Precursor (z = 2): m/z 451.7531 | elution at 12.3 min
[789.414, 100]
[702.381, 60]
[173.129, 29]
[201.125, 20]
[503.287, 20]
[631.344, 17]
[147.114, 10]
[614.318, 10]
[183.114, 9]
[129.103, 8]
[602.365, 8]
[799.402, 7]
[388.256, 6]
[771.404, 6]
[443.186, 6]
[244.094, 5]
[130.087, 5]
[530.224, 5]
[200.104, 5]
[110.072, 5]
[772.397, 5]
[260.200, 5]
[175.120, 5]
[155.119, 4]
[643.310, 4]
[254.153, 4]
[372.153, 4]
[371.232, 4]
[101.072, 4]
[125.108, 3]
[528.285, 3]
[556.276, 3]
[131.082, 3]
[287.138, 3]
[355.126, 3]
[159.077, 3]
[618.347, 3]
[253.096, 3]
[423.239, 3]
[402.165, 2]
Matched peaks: 147.114: y1, 260.200: y2, 388.256: y3, 503.287: y4, 631.344: y5, 702.381: y6, 789.414: y7, 201.125: b2, 643.310: b6, 129.103: y1-H2O, 130.087: y1-NH3, 371.232: y3-NH3, 614.318: y5-NH3, 771.404: y7-H2O, 183.114: b2-H2O, 254.153: b3-H2O, 173.129: a2, 131.082: int(SA-CO), 159.077: int(SA), 200.104: int(AQ), 244.094: int(QD), 287.138: int(SAQ), 372.153: int(QDQ), 402.165: int(SAQD), 101.072: immonium Q
Ranking:
  LSAQDQIK (99%)
Elemental formula: C38H67N11O14
Calculated mass: 901.4869 Da
Precursor mass error: +5.3 ppm
Backbone bonds with an ion: 7 of 7

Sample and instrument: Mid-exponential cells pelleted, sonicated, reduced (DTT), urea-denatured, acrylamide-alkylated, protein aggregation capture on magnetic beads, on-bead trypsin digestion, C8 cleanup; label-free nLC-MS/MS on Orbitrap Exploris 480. Conditions of this sample: material: cells; genotype: wild type; treatment: electron donor: methanol; dose: 20 mM; medium: sulfate basal medium with cobalt and vitamin B12; time: mid-exponential phase. Protein cleavage by trypsin. The spectra come from Orbitrap Exploris 480, and fragmentation was by HCD.